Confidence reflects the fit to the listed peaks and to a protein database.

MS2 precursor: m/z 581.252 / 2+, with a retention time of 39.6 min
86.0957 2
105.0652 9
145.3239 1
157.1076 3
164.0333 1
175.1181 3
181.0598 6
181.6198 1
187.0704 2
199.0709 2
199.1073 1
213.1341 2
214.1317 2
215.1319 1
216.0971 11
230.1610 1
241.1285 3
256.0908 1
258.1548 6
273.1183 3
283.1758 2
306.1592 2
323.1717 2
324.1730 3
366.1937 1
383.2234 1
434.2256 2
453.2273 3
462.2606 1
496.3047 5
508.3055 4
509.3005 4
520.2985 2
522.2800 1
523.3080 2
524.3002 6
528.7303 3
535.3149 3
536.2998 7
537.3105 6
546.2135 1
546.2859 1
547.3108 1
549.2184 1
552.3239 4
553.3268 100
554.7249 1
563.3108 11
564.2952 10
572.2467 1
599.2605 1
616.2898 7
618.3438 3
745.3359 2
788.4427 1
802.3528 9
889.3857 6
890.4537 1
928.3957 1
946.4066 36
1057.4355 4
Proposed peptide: SQGSGEYFMR
Match confidence: 99%
Modified residues: none | Molecular formula: C49H72N14O17S | Cleavages seen: 8 of 9 | Neutral mass: 1160.489 Da | Cleavage: one end was not made by the enzyme
Matched peaks: 157.11 y1-H2O | 175.12 y1 | 199.07 b2-NH3 | 216.10 b2 | 256.09 b3-NH3 | 273.12 b3 | 306.16 y2 | 453.23 y3 | 528.73 y9-H2O(2+) | 546.21 b6 | 572.25 p-H2O(2+) | 599.26 y4-NH3 | 616.29 y4 | 745.34 y5 | 802.35 y6 | 889.39 y7 | 928.40 y8-H2O | 946.41 y8 | 1057.44 y9-NH3

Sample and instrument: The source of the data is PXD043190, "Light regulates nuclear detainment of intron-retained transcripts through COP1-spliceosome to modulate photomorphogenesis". Species of origin: Arabidopsis thaliana. Conditions of this sample: genotype: DCS1 overexpression (YFP tag); treatment: immunoprecipitation bait DCS1 (YFP tag). Enzyme used for proteolysis: trypsin. Spectra were acquired by HCD fragmentation; the instrument was Orbitrap Fusion.